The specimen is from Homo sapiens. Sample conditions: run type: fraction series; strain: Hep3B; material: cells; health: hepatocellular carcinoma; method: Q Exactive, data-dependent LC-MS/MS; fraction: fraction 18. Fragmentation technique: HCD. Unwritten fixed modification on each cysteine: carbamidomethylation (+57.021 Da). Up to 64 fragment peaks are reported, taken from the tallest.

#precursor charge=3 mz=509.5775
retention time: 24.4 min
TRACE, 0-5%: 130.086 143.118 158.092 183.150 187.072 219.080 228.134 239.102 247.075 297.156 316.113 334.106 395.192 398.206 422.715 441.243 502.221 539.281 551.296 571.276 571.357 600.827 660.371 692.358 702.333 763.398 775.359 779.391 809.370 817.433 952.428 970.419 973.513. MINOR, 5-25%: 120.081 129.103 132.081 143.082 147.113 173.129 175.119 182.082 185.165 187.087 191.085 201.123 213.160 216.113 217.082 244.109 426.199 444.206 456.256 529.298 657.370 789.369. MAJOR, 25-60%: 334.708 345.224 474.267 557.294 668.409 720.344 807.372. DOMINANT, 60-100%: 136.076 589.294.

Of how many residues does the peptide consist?
It has 13 residues.

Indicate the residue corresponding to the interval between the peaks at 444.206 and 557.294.
Observed 113.088, residue mass 113.084, matched to leucine or isoleucine (L/I).

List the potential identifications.
1) KGEEIYSMDEGIR (confidence 99%)

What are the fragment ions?
y1: 175.12
y3: 345.22
y4: 474.27
y5: 589.29
y8: 970.42
b4: 444.21
b5: 557.29
y1-17: 158.09
y4-18: 456.26
y5-18: 571.28
y8-18: 952.43
b3-18: 297.16
b4-18: 426.20
b5-18: 539.28
b7-18: 789.37
b7-18(2+): 395.19
a5: 529.30
internal-GE: 187.07
internal-SM-28: 191.09
internal-SM: 219.08
internal-MD: 247.08
internal-GEE: 316.11
internal-SMD: 334.11
immonium Y: 136.08

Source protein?
Importin-9 (IPO9, Q96P70), residues 884 to 896.

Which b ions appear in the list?
b4 and b5.